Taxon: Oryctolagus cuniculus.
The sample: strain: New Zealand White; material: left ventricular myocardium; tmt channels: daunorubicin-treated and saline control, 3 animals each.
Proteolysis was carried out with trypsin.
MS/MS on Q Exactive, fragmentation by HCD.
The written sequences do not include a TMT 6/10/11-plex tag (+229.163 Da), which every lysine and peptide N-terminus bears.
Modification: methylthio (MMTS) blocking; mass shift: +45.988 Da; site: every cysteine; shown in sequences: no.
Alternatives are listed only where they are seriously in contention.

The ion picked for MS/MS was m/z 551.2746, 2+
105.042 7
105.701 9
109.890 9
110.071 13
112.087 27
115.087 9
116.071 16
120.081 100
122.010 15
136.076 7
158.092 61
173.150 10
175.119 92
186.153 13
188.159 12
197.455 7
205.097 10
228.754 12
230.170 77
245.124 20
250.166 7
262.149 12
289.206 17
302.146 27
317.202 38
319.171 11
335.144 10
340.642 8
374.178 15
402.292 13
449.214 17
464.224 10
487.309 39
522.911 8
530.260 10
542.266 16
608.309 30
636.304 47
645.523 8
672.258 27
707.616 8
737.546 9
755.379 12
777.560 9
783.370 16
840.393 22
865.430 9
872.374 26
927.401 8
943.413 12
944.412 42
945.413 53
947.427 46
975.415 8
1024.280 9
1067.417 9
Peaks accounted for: 175.12 (y1), 262.15 (y2), 319.17 (y3), 672.26 (y6), 317.20 (b1), 487.31 (b3), 636.30 (b4), 783.37 (b5), 840.39 (b6), 158.09 (y1-NH3), 245.12 (y2-NH3), 302.15 (y3-NH3), 449.21 (y4-NH3), 289.21 (a1), 402.29 (a2), 608.31 (a4), 755.38 (a5), 542.27 (parent-H2O(2+)), 205.10 (internal FG), 112.09 (immonium R-NH3), 120.08 (immonium F), 230.17 (cleaved tag)
Hits: {"SIGCFGSR": 0.99}
Elemental formula: C43[13C]4H77N12[15N]O13S2 | Calculated monoisotopic mass: 1100.5310 Da | Precursor mass error: +3.3 ppm | Explained intensity: 61% | Backbone bonds with an ion: 7 of 7 | From protein: Plakophilin-2 (PKP2, A0A5F9CBV1) | Position in protein: 536-543 | Organism: Oryctolagus cuniculus | Measured neutral mass: 1100.535 Da